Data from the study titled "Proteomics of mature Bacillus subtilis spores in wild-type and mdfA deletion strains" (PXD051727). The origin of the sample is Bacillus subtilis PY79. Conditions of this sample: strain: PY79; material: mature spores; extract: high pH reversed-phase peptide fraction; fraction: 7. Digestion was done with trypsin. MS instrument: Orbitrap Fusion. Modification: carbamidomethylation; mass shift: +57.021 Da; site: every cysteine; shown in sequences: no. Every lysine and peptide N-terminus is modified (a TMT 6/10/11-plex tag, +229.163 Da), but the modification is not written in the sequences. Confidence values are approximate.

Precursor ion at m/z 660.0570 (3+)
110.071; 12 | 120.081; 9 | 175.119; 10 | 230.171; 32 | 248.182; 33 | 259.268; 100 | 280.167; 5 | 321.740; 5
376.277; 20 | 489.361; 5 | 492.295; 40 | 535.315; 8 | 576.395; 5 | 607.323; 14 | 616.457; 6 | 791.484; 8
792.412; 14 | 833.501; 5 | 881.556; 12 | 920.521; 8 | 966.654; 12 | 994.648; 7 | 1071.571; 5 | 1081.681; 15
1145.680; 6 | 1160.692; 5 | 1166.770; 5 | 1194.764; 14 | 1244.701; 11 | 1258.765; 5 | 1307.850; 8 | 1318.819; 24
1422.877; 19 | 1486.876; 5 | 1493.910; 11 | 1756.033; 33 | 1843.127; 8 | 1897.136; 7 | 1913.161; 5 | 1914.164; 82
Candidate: M[Oxidation]KPNISLIN[Deamidated]AVFR
Confidence: confident
PTMs: oxidation on M1 and deamidation on N9; Molecular formula: C84[13C]8H154N20[15N]2O23S; Precursor error: +0.2 ppm; Intensity explained: 33%; Bond coverage: 7 of 12; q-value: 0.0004; From protein: Uncharacterized membrane protein YezF (yezF, C0H3X3); Protein positions: 1-13; Measured neutral mass: 1977.149 Da
Peaks accounted for:
110.071; 12 (unassigned) | 120.081; 9 (Imm-F) | 175.119; 10 (y_1) | 230.171; 32 (intact tag) | 248.182; 33 (unassigned) | 259.268; 100 (unassigned) | 280.167; 5 (unassigned) | 321.740; 5 (unassigned)
376.277; 20 (unassigned) | 489.361; 5 (unassigned) | 492.295; 40 (y_4) | 535.315; 8 (unassigned) | 576.395; 5 (unassigned) | 607.323; 14 (y_5) | 616.457; 6 (unassigned) | 791.484; 8 (unassigned)
792.412; 14 (unassigned) | 833.501; 5 (unassigned) | 881.556; 12 (unassigned) | 920.521; 8 (y_8) | 966.654; 12 (unassigned) | 994.648; 7 (b_5-CH4SO) | 1071.571; 5 (unassigned) | 1081.681; 15 (b_6-CH4SO)
1145.680; 6 (b_6) | 1160.692; 5 (unassigned) | 1166.770; 5 (unassigned) | 1194.764; 14 (b_7-CH4SO) | 1244.701; 11 (y_11) | 1258.765; 5 (b_7) | 1307.850; 8 (b_8-CH4SO) | 1318.819; 24 (unassigned)
1422.877; 19 (b_9-CH4SO) | 1486.876; 5 (b_9) | 1493.910; 11 (b_10-CH4SO) | 1756.033; 33 (unassigned) | 1843.127; 8 (unassigned) | 1897.136; 7 (unassigned) | 1913.161; 5 (unassigned) | 1914.164; 82 (unassigned)